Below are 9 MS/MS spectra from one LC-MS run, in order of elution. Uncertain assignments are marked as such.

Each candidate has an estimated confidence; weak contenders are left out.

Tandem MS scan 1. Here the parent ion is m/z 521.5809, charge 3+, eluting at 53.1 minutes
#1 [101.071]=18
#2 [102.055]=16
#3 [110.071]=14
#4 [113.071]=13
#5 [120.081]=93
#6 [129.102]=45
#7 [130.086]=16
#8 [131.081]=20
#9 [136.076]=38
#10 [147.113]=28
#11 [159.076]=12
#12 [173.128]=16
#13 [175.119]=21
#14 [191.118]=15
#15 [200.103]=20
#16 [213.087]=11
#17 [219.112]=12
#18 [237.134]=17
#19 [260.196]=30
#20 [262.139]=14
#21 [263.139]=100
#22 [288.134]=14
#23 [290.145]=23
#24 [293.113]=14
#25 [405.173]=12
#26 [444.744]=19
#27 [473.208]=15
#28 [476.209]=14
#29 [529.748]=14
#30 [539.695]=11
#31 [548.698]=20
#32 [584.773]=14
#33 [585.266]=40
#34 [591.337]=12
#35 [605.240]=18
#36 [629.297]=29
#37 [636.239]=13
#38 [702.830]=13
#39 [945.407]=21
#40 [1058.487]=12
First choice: GTFAQLSELH[Carbamidomethyl]C[Carbamidomethyl]DK, 0.55; else GTFAQLSE[Carbamidomethyl]LHC[Carbamidomethyl]DK, 0.15
The site of the modification is ambiguous.
Interpreted peaks for the first candidate:
#1 [101.071]=18 [immonium Q]
#2 [102.055]=16 [immonium E]
#3 [110.071]=14 [immonium H]
#4 [113.071]=13 [none]
#5 [120.081]=93 [immonium F]
#6 [129.102]=45 [y1-H2O]
#7 [130.086]=16 [y1-NH3]
#8 [131.081]=20 [a2]
#9 [136.076]=38 [none]
#10 [147.113]=28 [y1]
#11 [159.076]=12 [b2]
#12 [173.128]=16 [none]
#13 [175.119]=21 [none]
#14 [191.118]=15 [int(FA-CO)]
#15 [200.103]=20 [int(AQ)]
#16 [213.087]=11 [none]
#17 [219.112]=12 [int(FA)]
#18 [237.134]=17 [none]
#19 [260.196]=30 [none]
#20 [262.139]=14 [y2]
#21 [263.139]=100 [none]
#22 [288.134]=14 [b3-H2O]
#23 [290.145]=23 [none]
#24 [293.113]=14 [none]
#25 [405.173]=12 [none]
#26 [444.744]=19 [none]
#27 [473.208]=15 [y7++]
#28 [476.209]=14 [none]
#29 [529.748]=14 [y8++]
#30 [539.695]=11 [none]
#31 [548.698]=20 [none]
#32 [584.773]=14 [y9-H2O++]
#33 [585.266]=40 [y9-NH3++]
#34 [591.337]=12 [none]
#35 [605.240]=18 [none]
#36 [629.297]=29 [y10++]
#37 [636.239]=13 [none]
#38 [702.830]=13 [y11++]
#39 [945.407]=21 [y7]
#40 [1058.487]=12 [y8]

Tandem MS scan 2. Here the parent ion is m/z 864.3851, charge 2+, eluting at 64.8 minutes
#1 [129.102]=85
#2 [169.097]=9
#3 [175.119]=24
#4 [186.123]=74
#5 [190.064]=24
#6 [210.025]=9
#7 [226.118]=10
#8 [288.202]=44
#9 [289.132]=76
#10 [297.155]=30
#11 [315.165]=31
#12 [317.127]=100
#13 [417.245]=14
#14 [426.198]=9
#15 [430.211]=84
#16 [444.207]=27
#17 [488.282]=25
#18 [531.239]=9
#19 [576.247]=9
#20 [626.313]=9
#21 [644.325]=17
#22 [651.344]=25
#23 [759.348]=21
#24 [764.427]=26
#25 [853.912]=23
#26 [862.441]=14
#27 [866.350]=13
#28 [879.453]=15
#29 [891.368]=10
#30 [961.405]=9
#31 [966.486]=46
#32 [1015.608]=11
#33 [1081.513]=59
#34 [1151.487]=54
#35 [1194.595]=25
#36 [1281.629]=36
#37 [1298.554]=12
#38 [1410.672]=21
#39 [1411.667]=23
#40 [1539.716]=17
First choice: [Carbamidomethyl]-C[Carbamidomethyl]VLFPYGGC[Carbamidomethyl]QGNGNK, 0.35
Interpreted peaks:
#1 [129.102]=85 [y1-H2O]
#2 [169.097]=9 [none]
#3 [175.119]=24 [none]
#4 [186.123]=74 [none]
#5 [190.064]=24 [a1]
#6 [210.025]=9 [none]
#7 [226.118]=10 [none]
#8 [288.202]=44 [none]
#9 [289.132]=76 [a2]
#10 [297.155]=30 [none]
#11 [315.165]=31 [none]
#12 [317.127]=100 [b2]
#13 [417.245]=14 [none]
#14 [426.198]=9 [none]
#15 [430.211]=84 [b3]
#16 [444.207]=27 [none]
#17 [488.282]=25 [none]
#18 [531.239]=9 [none]
#19 [576.247]=9 [y11++]
#20 [626.313]=9 [none]
#21 [644.325]=17 [none]
#22 [651.344]=25 [none]
#23 [759.348]=21 [none]
#24 [764.427]=26 [none]
#25 [853.912]=23 [none]
#26 [862.441]=14 [none]
#27 [866.350]=13 [none]
#28 [879.453]=15 [none]
#29 [891.368]=10 [y9]
#30 [961.405]=9 [none]
#31 [966.486]=46 [none]
#32 [1015.608]=11 [none]
#33 [1081.513]=59 [none]
#34 [1151.487]=54 [y11]
#35 [1194.595]=25 [none]
#36 [1281.629]=36 [none]
#37 [1298.554]=12 [y12]
#38 [1410.672]=21 [none]
#39 [1411.667]=23 [none]
#40 [1539.716]=17 [none]

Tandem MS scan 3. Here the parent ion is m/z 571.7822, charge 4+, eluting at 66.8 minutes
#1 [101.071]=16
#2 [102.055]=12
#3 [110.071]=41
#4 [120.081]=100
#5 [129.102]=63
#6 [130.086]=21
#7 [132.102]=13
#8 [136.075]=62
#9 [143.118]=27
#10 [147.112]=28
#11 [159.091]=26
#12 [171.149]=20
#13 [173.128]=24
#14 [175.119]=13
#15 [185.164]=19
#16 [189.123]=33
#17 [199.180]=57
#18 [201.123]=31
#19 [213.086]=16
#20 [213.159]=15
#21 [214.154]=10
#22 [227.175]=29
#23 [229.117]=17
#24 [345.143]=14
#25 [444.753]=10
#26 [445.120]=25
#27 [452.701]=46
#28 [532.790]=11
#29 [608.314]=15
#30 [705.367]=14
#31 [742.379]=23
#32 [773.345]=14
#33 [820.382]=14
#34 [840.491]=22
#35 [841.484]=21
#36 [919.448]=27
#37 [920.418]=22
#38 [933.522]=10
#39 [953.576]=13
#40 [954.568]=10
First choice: unassigned

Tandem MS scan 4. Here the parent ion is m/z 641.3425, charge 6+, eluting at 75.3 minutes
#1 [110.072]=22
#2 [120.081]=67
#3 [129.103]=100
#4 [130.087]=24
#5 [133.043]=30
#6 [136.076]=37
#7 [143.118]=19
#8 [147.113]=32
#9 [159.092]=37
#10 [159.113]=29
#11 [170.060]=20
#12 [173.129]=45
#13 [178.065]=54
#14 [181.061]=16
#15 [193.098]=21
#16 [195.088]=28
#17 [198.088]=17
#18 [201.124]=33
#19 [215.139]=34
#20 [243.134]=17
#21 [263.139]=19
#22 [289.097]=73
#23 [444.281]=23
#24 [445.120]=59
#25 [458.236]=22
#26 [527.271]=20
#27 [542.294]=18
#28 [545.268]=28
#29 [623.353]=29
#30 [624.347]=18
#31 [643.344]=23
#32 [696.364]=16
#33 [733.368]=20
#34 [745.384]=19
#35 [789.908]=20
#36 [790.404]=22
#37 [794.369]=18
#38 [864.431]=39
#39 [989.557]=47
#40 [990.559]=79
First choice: unknown

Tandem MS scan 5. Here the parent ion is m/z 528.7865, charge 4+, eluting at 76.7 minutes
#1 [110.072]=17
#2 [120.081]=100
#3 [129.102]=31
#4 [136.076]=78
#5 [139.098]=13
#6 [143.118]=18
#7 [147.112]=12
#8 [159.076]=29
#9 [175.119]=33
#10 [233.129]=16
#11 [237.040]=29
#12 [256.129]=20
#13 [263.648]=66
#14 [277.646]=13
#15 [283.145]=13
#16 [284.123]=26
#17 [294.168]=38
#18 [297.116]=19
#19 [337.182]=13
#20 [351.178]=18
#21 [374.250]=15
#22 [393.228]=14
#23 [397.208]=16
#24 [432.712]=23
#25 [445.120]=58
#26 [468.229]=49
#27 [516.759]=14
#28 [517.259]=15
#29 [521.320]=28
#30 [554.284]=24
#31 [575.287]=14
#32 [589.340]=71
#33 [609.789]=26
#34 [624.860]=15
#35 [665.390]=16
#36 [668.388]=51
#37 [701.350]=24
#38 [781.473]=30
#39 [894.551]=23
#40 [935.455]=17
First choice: RHPYFYAPE[Carbamidomethyl]LLFFAKR, 0.90
Elemental formula: C104H146N26O22 | Monoisotopic mass: 2111.1105 Da | Order not shown by the fragments: R1-H2, P3-Y4, A14-K15
Interpreted peaks:
#1 [110.072]=17 [immonium H]
#2 [120.081]=100 [immonium F]
#3 [129.102]=31 [none]
#4 [136.076]=78 [immonium Y]
#5 [139.098]=13 [none]
#6 [143.118]=18 [none]
#7 [147.112]=12 [none]
#8 [159.076]=29 [none]
#9 [175.119]=33 [y1]
#10 [233.129]=16 [none]
#11 [237.040]=29 [none]
#12 [256.129]=20 [int(PE[Carbamidomethyl]-CO)]
#13 [263.648]=66 [none]
#14 [277.646]=13 [b4++]
#15 [283.145]=13 [none]
#16 [284.123]=26 [int(PE[Carbamidomethyl])]
#17 [294.168]=38 [b2]
#18 [297.116]=19 [none]
#19 [337.182]=13 [none]
#20 [351.178]=18 [b5++]
#21 [374.250]=15 [y3]
#22 [393.228]=14 [y9+++]
#23 [397.208]=16 [int(PE[Carbamidomethyl]L)]
#24 [432.712]=23 [b6++]
#25 [445.120]=58 [none]
#26 [468.229]=49 [b7++]
#27 [516.759]=14 [b8++]
#28 [517.259]=15 [b8++ isotope]
#29 [521.320]=28 [y4]
#30 [554.284]=24 [b4]
#31 [575.287]=14 [none]
#32 [589.340]=71 [y9++]
#33 [609.789]=26 [b9++]
#34 [624.860]=15 [y10++]
#35 [665.390]=16 [none]
#36 [668.388]=51 [y5]
#37 [701.350]=24 [b5]
#38 [781.473]=30 [y6]
#39 [894.551]=23 [y7]
#40 [935.455]=17 [b7]

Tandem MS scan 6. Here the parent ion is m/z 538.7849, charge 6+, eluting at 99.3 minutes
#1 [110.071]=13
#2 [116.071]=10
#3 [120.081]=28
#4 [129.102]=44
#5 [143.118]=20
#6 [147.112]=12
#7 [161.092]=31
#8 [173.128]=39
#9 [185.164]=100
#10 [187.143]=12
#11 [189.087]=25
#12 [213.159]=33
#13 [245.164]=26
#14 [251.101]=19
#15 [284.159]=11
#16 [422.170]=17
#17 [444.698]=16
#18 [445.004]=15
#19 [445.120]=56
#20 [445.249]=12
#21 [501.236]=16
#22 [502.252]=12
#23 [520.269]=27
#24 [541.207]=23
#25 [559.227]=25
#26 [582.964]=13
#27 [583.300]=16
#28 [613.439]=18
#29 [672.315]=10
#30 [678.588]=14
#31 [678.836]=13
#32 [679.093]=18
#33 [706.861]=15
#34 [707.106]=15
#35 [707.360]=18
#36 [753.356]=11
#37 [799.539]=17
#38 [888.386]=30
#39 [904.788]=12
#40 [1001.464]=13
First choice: VLTSLGDAIKHLDDLKGTFAQLSELHC[Carbamidomethyl]DK with an M+3 precursor, 0.90
Elemental formula: C141H230N38O46S | Monoisotopic mass: 3223.6547 Da | Order not shown by the fragments: V1-L2, T3-D14, L15-K16, G17-Q21, S23-E24, C27-D28
Interpreted peaks:
#1 [110.071]=13 [immonium H]
#2 [116.071]=10 [none]
#3 [120.081]=28 [immonium F]
#4 [129.102]=44 [y1-H2O]
#5 [143.118]=20 [none]
#6 [147.112]=12 [y1]
#7 [161.092]=31 [none]
#8 [173.128]=39 [none]
#9 [185.164]=100 [a2]
#10 [187.143]=12 [none]
#11 [189.087]=25 [none]
#12 [213.159]=33 [b2]
#13 [245.164]=26 [none]
#14 [251.101]=19 [none]
#15 [284.159]=11 [none]
#16 [422.170]=17 [y3]
#17 [444.698]=16 [y7++]
#18 [445.004]=15 [none]
#19 [445.120]=56 [none]
#20 [445.249]=12 [none]
#21 [501.236]=16 [y8++]
#22 [502.252]=12 [none]
#23 [520.269]=27 [none]
#24 [541.207]=23 [none]
#25 [559.227]=25 [y4]
#26 [582.964]=13 [y15+++]
#27 [583.300]=16 [y15+++ isotope]
#28 [613.439]=18 [none]
#29 [672.315]=10 [y5]
#30 [678.588]=14 [none]
#31 [678.836]=13 [none]
#32 [679.093]=18 [none]
#33 [706.861]=15 [none]
#34 [707.106]=15 [none]
#35 [707.360]=18 [none]
#36 [753.356]=11 [y13++]
#37 [799.539]=17 [none]
#38 [888.386]=30 [y7]
#39 [904.788]=12 [none]
#40 [1001.464]=13 [y8]

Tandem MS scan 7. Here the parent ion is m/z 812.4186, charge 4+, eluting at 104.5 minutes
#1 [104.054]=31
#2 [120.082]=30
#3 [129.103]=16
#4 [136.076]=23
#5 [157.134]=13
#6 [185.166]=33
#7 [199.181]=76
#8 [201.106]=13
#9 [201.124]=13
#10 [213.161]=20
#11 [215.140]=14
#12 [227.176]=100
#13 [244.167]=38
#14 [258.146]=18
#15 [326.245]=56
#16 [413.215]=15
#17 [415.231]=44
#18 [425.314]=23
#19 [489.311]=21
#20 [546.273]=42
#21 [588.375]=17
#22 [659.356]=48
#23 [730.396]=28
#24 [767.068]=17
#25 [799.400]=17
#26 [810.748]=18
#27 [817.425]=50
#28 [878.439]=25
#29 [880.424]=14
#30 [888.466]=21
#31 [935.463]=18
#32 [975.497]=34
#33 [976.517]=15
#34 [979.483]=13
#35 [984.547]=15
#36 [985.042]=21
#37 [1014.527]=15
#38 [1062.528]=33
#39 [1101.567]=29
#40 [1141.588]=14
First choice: LLVVYPWTQRFFDSFGNLSSASAIMGNPK with an M+1 precursor, 0.90
Elemental formula: C151H225N37O41S | Monoisotopic mass: 3244.6379 Da | Order not shown by the fragments: P6-L18, G26-N27, P28-K29
Interpreted peaks:
#1 [104.054]=31 [immonium M]
#2 [120.082]=30 [immonium F]
#3 [129.103]=16 [y1-H2O]
#4 [136.076]=23 [immonium Y]
#5 [157.134]=13 [none]
#6 [185.166]=33 [int(LV-CO)]
#7 [199.181]=76 [a2]
#8 [201.106]=13 [none]
#9 [201.124]=13 [int(LS)]
#10 [213.161]=20 [int(LV)]
#11 [215.140]=14 [none]
#12 [227.176]=100 [b2]
#13 [244.167]=38 [y2]
#14 [258.146]=18 [none]
#15 [326.245]=56 [b3]
#16 [413.215]=15 [none]
#17 [415.231]=44 [y4]
#18 [425.314]=23 [b4]
#19 [489.311]=21 [none]
#20 [546.273]=42 [y5]
#21 [588.375]=17 [b5]
#22 [659.356]=48 [y6]
#23 [730.396]=28 [y7]
#24 [767.068]=17 [none]
#25 [799.400]=17 [none]
#26 [810.748]=18 [none]
#27 [817.425]=50 [y8]
#28 [878.439]=25 [none]
#29 [880.424]=14 [none]
#30 [888.466]=21 [y9]
#31 [935.463]=18 [none]
#32 [975.497]=34 [y10]
#33 [976.517]=15 [none]
#34 [979.483]=13 [none]
#35 [984.547]=15 [none]
#36 [985.042]=21 [none]
#37 [1014.527]=15 [none]
#38 [1062.528]=33 [y11]
#39 [1101.567]=29 [none]
#40 [1141.588]=14 [none]

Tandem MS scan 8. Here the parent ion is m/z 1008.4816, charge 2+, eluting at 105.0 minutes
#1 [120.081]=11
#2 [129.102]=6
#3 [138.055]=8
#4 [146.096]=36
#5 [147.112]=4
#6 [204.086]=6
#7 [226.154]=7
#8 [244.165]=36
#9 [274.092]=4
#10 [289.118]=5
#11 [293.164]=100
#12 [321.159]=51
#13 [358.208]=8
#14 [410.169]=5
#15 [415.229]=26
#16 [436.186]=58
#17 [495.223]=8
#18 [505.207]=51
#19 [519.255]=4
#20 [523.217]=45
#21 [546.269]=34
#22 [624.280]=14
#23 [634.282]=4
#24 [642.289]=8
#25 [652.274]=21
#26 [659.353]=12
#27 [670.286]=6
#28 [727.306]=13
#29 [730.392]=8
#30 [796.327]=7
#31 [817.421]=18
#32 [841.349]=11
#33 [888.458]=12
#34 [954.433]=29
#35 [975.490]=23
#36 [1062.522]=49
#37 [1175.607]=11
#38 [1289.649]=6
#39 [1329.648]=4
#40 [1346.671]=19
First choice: [Delta:H(2)C(2)]-FFDSFGNLSSASAIMGNPK, 0.90
Monoisotopic mass: 2014.9459 Da | Order not shown by the fragments: F1-F2
Interpreted peaks:
#1 [120.081]=11 [immonium F]
#2 [129.102]=6 [y1-H2O]
#3 [138.055]=8 [none]
#4 [146.096]=36 [a1]
#5 [147.112]=4 [y1]
#6 [204.086]=6 [none]
#7 [226.154]=7 [y2-H2O]
#8 [244.165]=36 [y2]
#9 [274.092]=4 [none]
#10 [289.118]=5 [none]
#11 [293.164]=100 [a2]
#12 [321.159]=51 [b2]
#13 [358.208]=8 [y3]
#14 [410.169]=5 [none]
#15 [415.229]=26 [y4]
#16 [436.186]=58 [b3]
#17 [495.223]=8 [a4]
#18 [505.207]=51 [b4-H2O]
#19 [519.255]=4 [none]
#20 [523.217]=45 [b4]
#21 [546.269]=34 [y5]
#22 [624.280]=14 [none]
#23 [634.282]=4 [none]
#24 [642.289]=8 [a5]
#25 [652.274]=21 [b5-H2O]
#26 [659.353]=12 [y6]
#27 [670.286]=6 [b5]
#28 [727.306]=13 [b6]
#29 [730.392]=8 [y7]
#30 [796.327]=7 [none]
#31 [817.421]=18 [y8]
#32 [841.349]=11 [b7]
#33 [888.458]=12 [y9]
#34 [954.433]=29 [b8]
#35 [975.490]=23 [y10]
#36 [1062.522]=49 [y11]
#37 [1175.607]=11 [y12]
#38 [1289.649]=6 [y13]
#39 [1329.648]=4 [y14-NH3]
#40 [1346.671]=19 [y14]

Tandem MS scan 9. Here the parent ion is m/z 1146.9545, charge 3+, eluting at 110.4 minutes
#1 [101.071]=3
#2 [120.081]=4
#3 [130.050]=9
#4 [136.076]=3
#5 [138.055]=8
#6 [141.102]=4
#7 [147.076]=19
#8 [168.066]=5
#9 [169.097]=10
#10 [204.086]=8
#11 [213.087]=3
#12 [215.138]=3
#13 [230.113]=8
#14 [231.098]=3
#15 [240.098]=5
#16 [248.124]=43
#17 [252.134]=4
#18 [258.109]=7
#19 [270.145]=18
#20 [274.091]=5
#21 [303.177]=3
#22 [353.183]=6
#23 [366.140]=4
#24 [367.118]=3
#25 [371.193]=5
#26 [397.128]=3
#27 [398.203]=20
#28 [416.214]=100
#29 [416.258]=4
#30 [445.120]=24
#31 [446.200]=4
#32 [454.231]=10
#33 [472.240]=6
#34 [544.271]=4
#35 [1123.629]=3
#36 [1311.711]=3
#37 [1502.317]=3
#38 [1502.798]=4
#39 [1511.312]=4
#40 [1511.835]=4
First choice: EQLTPLIKKAGTELVNFLSYFVELGTQPATQ with an M+3 precursor, 0.75; else EQLTPLIKKAGTELVN[Deamidated]FLSYFVELGTQPATQ with an M+2 precursor, 0.10
The 1 Da shift has two readings: isotope or deamidation.
Interpreted peaks for the first candidate:
#1 [101.071]=3 [immonium Q]
#2 [120.081]=4 [immonium F]
#3 [130.050]=9 [y1-NH3]
#4 [136.076]=3 [immonium Y]
#5 [138.055]=8 [none]
#6 [141.102]=4 [int(PA-CO)]
#7 [147.076]=19 [y1]
#8 [168.066]=5 [none]
#9 [169.097]=10 [int(PA)]
#10 [204.086]=8 [none]
#11 [213.087]=3 [none]
#12 [215.138]=3 [int(LT)]
#13 [230.113]=8 [a2]
#14 [231.098]=3 [y2-NH3]
#15 [240.098]=5 [b2-H2O]
#16 [248.124]=43 [y2]
#17 [252.134]=4 [int(PAT-H2O)]
#18 [258.109]=7 [b2]
#19 [270.145]=18 [int(PAT)]
#20 [274.091]=5 [none]
#21 [303.177]=3 [none]
#22 [353.183]=6 [b3-H2O]
#23 [366.140]=4 [none]
#24 [367.118]=3 [none]
#25 [371.193]=5 [b3]
#26 [397.128]=3 [none]
#27 [398.203]=20 [y4-H2O]
#28 [416.214]=100 [y4]
#29 [416.258]=4 [none]
#30 [445.120]=24 [none]
#31 [446.200]=4 [none]
#32 [454.231]=10 [b4-H2O]
#33 [472.240]=6 [b4]
#34 [544.271]=4 [y5]
#35 [1123.629]=3 [b20++]
#36 [1311.711]=3 [none]
#37 [1502.317]=3 [b27-NH3++]
#38 [1502.798]=4 [none]
#39 [1511.312]=4 [none]
#40 [1511.835]=4 [none]

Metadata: Biological source: Homo sapiens. Global proteomics of tracheal aspirate and plasma from intubated extremely premature infants with lung injury, to find the composition and origin of lung fluid proteins and candidate biomarkers of later respiratory outcome. This deposit contains tracheal aspirate and plasma runs from different infants. Sample conditions: material: blood plasma; clinical group: intubated premature infant with lung injury. Proteins were subjected to digestion with trypsin. Setup: Q Exactive, HCD.